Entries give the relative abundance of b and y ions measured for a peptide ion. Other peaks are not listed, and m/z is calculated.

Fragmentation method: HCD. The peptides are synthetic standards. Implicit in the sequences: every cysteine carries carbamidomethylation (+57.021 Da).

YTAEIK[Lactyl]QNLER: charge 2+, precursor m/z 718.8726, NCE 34
175.119/100 = y(1); 859.463/86 = y(6); 1172.627/71 = y(9)
972.547/57 = y(7); 1101.590/44 = y(8); 659.347/44 = y(5)
531.289/20 = y(4); 265.118/19 = b(2); 304.162/14 = y(2)
465.198/13 = b(4); 1273.675/13 = y(10)

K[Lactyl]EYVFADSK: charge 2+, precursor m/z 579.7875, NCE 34
829.409/100 = y(7); 234.145/75 = y(2); 567.277/68 = y(5)
330.166/60 = b(2); 493.229/53 = b(3); 666.346/39 = y(6)
420.209/33 = y(4); 958.452/31 = y(8); 349.172/30 = y(3)
147.113/22 = y(1); 592.298/8 = b(4)

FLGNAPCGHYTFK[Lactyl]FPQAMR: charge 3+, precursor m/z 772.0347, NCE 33
602.308/100 = y(5); 749.369/95 = y(11)^2; 749.376/95 = y(6)
1360.672/81 = y(10); 1197.609/72 = y(9); 175.119/51 = y(1)
949.492/50 = y(7); 1096.561/47 = y(8); 261.160/38 = b(2)
318.181/16 = b(3); 505.255/11 = y(4)

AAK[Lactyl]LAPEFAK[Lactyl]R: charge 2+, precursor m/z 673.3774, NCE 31
819.436/100 = y(6); 343.198/87 = b(3); 890.473/65 = y(7)
1003.557/38 = y(8); 456.282/18 = b(4); 175.119/12 = y(1)
593.341/8 = y(4); 527.319/8 = b(5); 143.081/6 = b(2)
410.222/4 = y(6)^2; 446.272/3 = y(3); 722.383/3 = y(5)
375.235/2 = y(2); 1203.673/2 = y(9); 445.740/2 = y(7)^2
602.340/1 = y(9)^2; 624.372/1 = b(6); 900.483/1 = b(8)
637.859/1 = y(10)^2; 1274.710/1 = y(10); 753.414/1 = b(7)

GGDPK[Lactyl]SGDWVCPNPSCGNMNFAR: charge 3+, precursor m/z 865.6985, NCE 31
809.372/100 = y(7); 1071.474/89 = b(10); 527.246/86 = b(5)
972.406/51 = b(9); 175.119/48 = y(1); 614.278/47 = b(6)
507.267/41 = y(4); 246.156/38 = y(2); 752.351/30 = y(6)
786.326/26 = b(8); 393.224/21 = y(3); 671.299/20 = b(7)
812.345/18 = y(14)^2; 638.308/18 = y(5); 230.077/15 = b(3)
682.795/5 = y(12)^2; 115.050/5 = b(2); 813.846/4 = b(15)^2
376.679/3 = y(6)^2; 1267.531/3 = y(11); 979.394/3 = b(18)^2
1175.470/2 = b(21)^2; 486.707/2 = b(9)^2; 1231.505/2 = b(11)
1539.653/2 = b(14); 536.241/1 = b(10)^2; 1241.023/1 = y(21)^2
336.153/1 = b(7)^2; 1364.583/1 = y(12); 991.409/1 = y(17)^2

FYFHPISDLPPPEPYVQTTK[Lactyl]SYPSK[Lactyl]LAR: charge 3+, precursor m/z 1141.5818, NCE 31
743.441/100 = y(6); 1120.546/67 = b(9); 993.536/62 = y(8)
906.504/40 = y(7); 1193.652/25 = y(9); 1395.748/24 = y(11)
1294.700/22 = y(10); 1540.747/22 = b(13); 1007.462/21 = b(8)
595.266/20 = b(4); 1152.099/19 = y(19)^2; 1103.573/18 = y(18)^2
941.999/18 = y(15)^2; 246.156/15 = y(2); 1217.599/14 = b(10)
1523.806/14 = y(12); 175.119/13 = y(1); 359.240/11 = y(3)
950.469/8 = b(16)^2; 597.330/6 = y(9)^2; 559.356/6 = y(4)
657.830/5 = b(11)^2; 1314.652/4 = b(11); 646.388/4 = y(5)
900.935/4 = b(15)^2; 1622.875/4 = y(13); 805.403/4 = b(6)
762.407/3 = y(12)^2; 647.854/3 = y(10)^2; 609.303/2 = b(10)^2
1882.991/2 = y(15); 1055.047/2 = y(17)^2; 1800.863/2 = b(15)
1215.604/2 = b(20)^2; 1115.546/2 = b(19)^2; 504.235/2 = b(8)^2
1899.932/2 = b(16); 770.877/2 = b(13)^2; 453.756/1 = y(7)^2
819.404/1 = b(14)^2; 692.319/1 = b(5); 706.356/1 = b(12)^2
311.139/1 = b(2); 1065.023/1 = b(18)^2; 698.378/1 = y(11)^2
1259.120/1 = b(21)^2; 560.777/1 = b(9)^2; 372.224/1 = y(6)^2
298.137/1 = b(4)^2; 1208.642/1 = y(20)^2; 892.435/1 = b(7)

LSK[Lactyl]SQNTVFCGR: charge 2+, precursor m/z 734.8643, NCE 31
175.119/100 = y(1); 232.140/40 = y(2); 634.806/33 = y(10)^2
201.123/25 = b(2); 401.239/24 = b(3); 416.214/11 = b(7)^2
831.421/5 = b(7); 930.489/5 = b(8); 488.271/4 = b(4)
539.282/2 = b(9)^2

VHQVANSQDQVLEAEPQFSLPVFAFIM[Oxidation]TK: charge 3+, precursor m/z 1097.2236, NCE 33
1069.575/100 = y(9); 1206.586/50 = b(11); 1107.518/48 = b(10)
365.193/35 = b(3); 1648.792/30 = b(15); 535.291/29 = y(9)^2
535.299/29 = b(5); 1641.871/25 = y(14); 237.135/24 = b(2)
1269.691/24 = y(11); 395.196/24 = y(3); 464.262/24 = b(4)
979.459/22 = b(9); 655.348/22 = y(5); 1448.713/20 = b(13)
726.385/19 = y(6); 1319.670/19 = b(12); 1416.760/19 = y(12)
649.342/19 = b(6); 603.797/19 = b(11)^2; 1519.750/17 = b(14)
873.454/17 = y(7); 864.432/16 = b(8); 508.280/13 = y(4)
736.374/13 = b(7); 490.233/11 = b(9)^2; 1182.659/11 = y(10)
554.263/10 = b(10)^2; 248.160/8 = y(2); 1544.818/8 = y(13)
147.113/8 = y(1); 724.860/7 = b(13)^2; 821.439/6 = y(14)^2

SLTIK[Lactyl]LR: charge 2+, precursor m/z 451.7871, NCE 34
702.451/100 = y(5); 488.319/50 = y(3); 601.403/35 = y(4)
175.119/24 = y(1); 201.123/22 = b(2); 288.203/12 = y(2)
415.255/5 = b(4); 302.171/5 = b(3); 301.205/2 = y(4)^2
351.729/1 = y(5)^2; 815.535/1 = y(6)